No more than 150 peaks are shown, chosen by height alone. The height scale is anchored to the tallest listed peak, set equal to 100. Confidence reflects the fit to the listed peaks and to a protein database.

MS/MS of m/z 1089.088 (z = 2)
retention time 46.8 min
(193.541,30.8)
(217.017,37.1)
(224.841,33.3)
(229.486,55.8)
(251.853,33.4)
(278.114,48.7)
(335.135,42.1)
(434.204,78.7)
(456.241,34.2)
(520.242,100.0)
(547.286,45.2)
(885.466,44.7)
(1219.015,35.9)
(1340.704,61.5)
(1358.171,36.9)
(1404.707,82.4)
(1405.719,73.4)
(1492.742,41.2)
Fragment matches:
520.24  y4
1404.71  y12
278.11  b2 +NY
335.14  b3 +G
434.20  b4 +V
547.29  b5 +I
1340.70  y12-CH4SO
1405.72  y12 isotope
Suggested sequence: NYGVILLPEGLIEFVPEM[Oxidation]K
Estimated confidence: 90%
Mods: oxidation on M18; Calculated mass: 2176.1490 Da; Observed mass: 2176.161 Da

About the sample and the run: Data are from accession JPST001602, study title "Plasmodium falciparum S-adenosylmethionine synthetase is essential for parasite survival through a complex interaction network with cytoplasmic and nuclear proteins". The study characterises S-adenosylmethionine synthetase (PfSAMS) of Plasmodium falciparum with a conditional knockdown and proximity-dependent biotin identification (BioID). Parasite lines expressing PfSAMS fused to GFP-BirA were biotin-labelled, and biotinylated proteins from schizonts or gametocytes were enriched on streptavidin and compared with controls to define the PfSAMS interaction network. Experimental condition: organism: Plasmodium falciparum; strain: NF54; extract: streptavidin pull-down of biotinylated proteins; method: nanoLC-MS/MS Orbitrap Exploris 480 DDA positive mode. The peptides result from digestion with trypsin. Fragment ions were generated by HCD.